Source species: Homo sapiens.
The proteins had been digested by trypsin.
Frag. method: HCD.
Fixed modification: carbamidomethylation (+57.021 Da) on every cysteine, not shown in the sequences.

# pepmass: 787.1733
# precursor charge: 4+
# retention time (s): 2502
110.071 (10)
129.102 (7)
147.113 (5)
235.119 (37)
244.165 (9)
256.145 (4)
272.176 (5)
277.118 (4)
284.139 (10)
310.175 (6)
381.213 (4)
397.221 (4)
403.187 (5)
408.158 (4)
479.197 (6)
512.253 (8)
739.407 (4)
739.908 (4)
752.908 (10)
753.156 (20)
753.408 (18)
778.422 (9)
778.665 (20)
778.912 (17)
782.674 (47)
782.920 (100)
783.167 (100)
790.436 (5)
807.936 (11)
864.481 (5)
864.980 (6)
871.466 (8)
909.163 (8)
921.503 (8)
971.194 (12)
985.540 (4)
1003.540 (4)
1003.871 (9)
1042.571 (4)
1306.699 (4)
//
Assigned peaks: immonium H = 110.071 | y(1)-18 = 129.102 | y(1) = 147.113 | b(2) = 235.119 | internal PW-28 = 256.145 | internal PW = 284.139 | internal PWI = 397.221 | b(3)-18 = 403.187 | y(13)^2 = 739.407 | y(13)^2 iso1 = 739.908 | y(27)^4 = 752.908 | y(27)^4 iso1 = 753.156 | y(27)^4 iso2 = 753.408 | parent-18^4 = 782.674 | parent-17^4 = 782.920 | parent-17^4 iso1 = 783.167 | y(21)^3 = 790.436 | y(14)^2 = 807.936 | y(15)^2 = 864.481 | y(15)^2 iso1 = 864.980 | y(24)^3 = 871.466 | y(25)^3 = 909.163 | y(16)^2 = 921.503 | y(26)^3 = 971.194 | y(17)^2 = 985.540 | y(27)^3 = 1003.540 | y(27)^3 iso1 = 1003.871 | y(18)^2 = 1042.571 | y(24)^2 = 1306.699
Rank 1: HPWIAGDTALNKNIHESVSAQIRKNFAK
ID confidence: 90%
Other possibilities: none
Mods: none
Chemical formula: C140H221N43O40
Theoretical neutral mass: 3144.6581 Da
Share of listed intensity explained: 83%
Cleavages seen: 12 of 27
Taxon: Homo sapiens
Residues the ladder does not order: A5-D7, T8-L10, E16-A27